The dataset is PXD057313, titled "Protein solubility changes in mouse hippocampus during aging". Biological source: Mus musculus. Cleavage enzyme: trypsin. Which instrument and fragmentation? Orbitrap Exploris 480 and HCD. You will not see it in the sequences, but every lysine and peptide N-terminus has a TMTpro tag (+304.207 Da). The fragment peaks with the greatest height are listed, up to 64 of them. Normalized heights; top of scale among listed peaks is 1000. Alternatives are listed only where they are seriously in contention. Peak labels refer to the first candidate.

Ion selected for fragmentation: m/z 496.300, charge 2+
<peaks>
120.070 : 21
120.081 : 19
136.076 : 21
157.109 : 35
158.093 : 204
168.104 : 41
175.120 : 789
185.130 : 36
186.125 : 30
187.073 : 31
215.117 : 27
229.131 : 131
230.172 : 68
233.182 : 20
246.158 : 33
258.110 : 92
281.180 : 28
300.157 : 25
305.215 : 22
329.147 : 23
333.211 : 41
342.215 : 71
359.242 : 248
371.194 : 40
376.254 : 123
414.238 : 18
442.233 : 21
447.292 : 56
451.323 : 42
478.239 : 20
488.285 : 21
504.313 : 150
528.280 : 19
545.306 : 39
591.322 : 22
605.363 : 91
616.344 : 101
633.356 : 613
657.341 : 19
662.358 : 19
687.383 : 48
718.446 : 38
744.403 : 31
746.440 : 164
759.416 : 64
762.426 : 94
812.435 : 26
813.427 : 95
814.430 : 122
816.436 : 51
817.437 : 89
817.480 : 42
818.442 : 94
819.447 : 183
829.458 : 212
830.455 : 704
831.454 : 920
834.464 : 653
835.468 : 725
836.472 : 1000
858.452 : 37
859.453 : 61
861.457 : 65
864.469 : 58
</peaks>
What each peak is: y1 (175.120); b4 (633.356); y3 (359.242); y1-NH3 (158.093); b5 (746.440); b3 (504.313); y2-NH3 (229.131); b1 (376.254); y6 (616.344); int AGE (258.110); a4 (605.363); y3-NH3 (342.215); b2 (447.292); b6 (817.480); int AGEL (371.194); y5 (545.306); a5 (718.446); y1-H2O (157.109); y2 (246.158); int GEL (300.157); intact tag (305.215); y4 (488.285); y5-NH3 (528.280)
First choice: AAGELAR 0.99
Mods: only the fixed ones; Matched intensity: 35%; Stretches of unproven order: none